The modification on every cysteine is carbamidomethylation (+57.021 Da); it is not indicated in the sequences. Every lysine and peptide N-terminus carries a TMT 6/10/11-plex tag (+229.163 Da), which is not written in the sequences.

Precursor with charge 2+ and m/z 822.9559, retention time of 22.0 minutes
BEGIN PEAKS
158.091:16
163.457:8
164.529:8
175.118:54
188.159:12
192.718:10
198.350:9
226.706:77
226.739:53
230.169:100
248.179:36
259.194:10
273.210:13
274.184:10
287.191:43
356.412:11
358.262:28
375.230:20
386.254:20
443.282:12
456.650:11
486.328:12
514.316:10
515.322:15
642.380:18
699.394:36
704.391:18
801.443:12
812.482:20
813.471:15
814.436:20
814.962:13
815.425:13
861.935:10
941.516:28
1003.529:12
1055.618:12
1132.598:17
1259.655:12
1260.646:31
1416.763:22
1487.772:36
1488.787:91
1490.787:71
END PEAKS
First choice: GVGAQGIELSETVR (prob. 99%)
Formula: C67[13C]4H122N19[15N]O24
Monoisotopic mass: 1643.9045 Da
Precursor error: -4.4 ppm
Share of listed intensity explained: 46%
Backbone bonds with an ion: 11 of 13
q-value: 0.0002
Measured neutral mass: 1643.897 Da
Order not fixed by the main ion series: L9-E11
Fragment ions: y1-NH3 = 158.091, y1 = 175.118, whole tag = 230.169, a1 = 259.194, y2 = 274.184, b1 = 287.191, a2 = 358.262, y3 = 375.230, b2 = 386.254, b3 = 443.282, a4 = 486.328, b4 = 514.316, b5 = 642.380, b6 = 699.394, y6 = 704.391, b7 = 812.482, p-NH3++ = 814.436, y7-H2O = 815.425, b8 = 941.516, y9 = 1003.529, y12 = 1259.655

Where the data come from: Sample: Arabidopsis thaliana. Sample conditions: material: whole seedlings. Proteins were proteolysed with trypsin. Fragment spectra were generated by HCD and measured on Q Exactive.